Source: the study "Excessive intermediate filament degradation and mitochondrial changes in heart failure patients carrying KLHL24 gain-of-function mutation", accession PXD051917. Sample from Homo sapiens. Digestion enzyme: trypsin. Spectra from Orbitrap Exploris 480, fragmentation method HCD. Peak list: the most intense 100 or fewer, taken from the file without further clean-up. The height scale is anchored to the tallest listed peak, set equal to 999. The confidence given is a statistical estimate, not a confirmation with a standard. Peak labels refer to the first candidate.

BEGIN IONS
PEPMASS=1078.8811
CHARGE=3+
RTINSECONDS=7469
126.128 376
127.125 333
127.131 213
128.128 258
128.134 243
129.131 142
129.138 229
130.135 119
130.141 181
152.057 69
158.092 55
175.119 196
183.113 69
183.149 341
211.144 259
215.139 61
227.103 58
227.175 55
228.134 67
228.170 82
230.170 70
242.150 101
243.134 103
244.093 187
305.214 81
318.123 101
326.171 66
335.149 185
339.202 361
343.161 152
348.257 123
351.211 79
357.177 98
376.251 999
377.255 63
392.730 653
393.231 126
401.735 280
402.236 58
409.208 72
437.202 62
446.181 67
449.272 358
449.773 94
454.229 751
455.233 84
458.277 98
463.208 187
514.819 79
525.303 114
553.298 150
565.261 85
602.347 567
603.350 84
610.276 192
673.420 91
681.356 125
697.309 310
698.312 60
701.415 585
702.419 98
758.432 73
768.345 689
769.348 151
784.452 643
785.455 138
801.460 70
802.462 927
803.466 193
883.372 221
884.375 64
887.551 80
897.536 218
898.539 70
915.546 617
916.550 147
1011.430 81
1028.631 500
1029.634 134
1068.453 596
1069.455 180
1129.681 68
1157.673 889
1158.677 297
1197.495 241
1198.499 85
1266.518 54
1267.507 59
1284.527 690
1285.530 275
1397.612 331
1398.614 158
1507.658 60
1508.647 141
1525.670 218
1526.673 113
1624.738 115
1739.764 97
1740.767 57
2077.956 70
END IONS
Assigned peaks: 175.119: y1 +R; 335.149: y2 +C(cam); 463.208: y3 +Q; 610.276: y4 +F; 697.309: y5 +S; 768.345: y6 +A; 883.372: y7 +D; 1011.430: y8 +Q; 1068.453: y9 +G; 1197.495: y10 +E; 1284.527: y11 +S; 1397.612: y12 +L; 1525.670: y13 +Q; 1624.738: y14 +V; 1739.764: y15 +D; 2077.956: y18 +PLQ; 376.251: b1 +(tmtpro)-A; 602.347: b3 +PE; 701.415: b4 +V; 802.462: b5 +T; 915.546: b6 +I; 1028.631: b7 +L; 1157.673: b8 +E; 158.092: y1-NH3; 318.123: y2-NH3; 446.181: y3-NH3; 1266.518: y11-H2O; 1267.507: y11-NH3; 1507.658: y13-H2O; 1508.647: y13-NH3; 784.452: b5-H2O; 897.536: b6-H2O; 348.257: a1; 673.420: a4; 887.551: a6; 1129.681: a8; 183.149: int. PL-CO; 211.144: int. PL; 215.139: int. TI; 227.103: int. PE; 227.175: int. IL; 228.134: int. VQ; 242.150: int. LQ; 243.134: int. LE; 244.093: int. QD; 326.171: int. PEV; 339.202: int. PLQ; 343.161: int. QDV; 357.177: int. LQD; 454.229: int. PLQD; 553.298: int. PLQDV; 681.356: int. PLQDVQ; 305.214: whole tag; 126.128: tag reporter; 127.125: tag reporter; 127.131: tag reporter; 128.128: tag reporter; 128.134: tag reporter; 129.131: tag reporter; 129.138: tag reporter; 130.135: tag reporter; 130.141: tag reporter; 377.255: b1 isotope; 455.233: int. PLQD isotope; 603.350: b3 isotope; 698.312: y5 isotope; 702.419: b4 isotope; 769.348: y6 isotope; 785.455: b5-H2O isotope; 803.466: b5 isotope; 884.375: y7 isotope; 898.539: b6-H2O isotope; 916.550: b6 isotope; 1029.634: b7 isotope; 1069.455: y9 isotope; 1158.677: b8 isotope; 1198.499: y10 isotope; 1285.530: y11 isotope; 1398.614: y12 isotope; 1526.673: y13 isotope; 1740.767: y15 isotope
Best match: (tmtpro)-APEVTILEPLQDVQLSEGQDASFQC(cam)R (confidence 0.99)
Theoretical neutral mass: 3233.6199 Da; Precursor error: +0.5 ppm; Explained intensity: 88%; Taxon: Homo sapiens; Precursor neutral mass: 3233.621 Da; Order not shown by the fragments: P2-E3, P9-Q11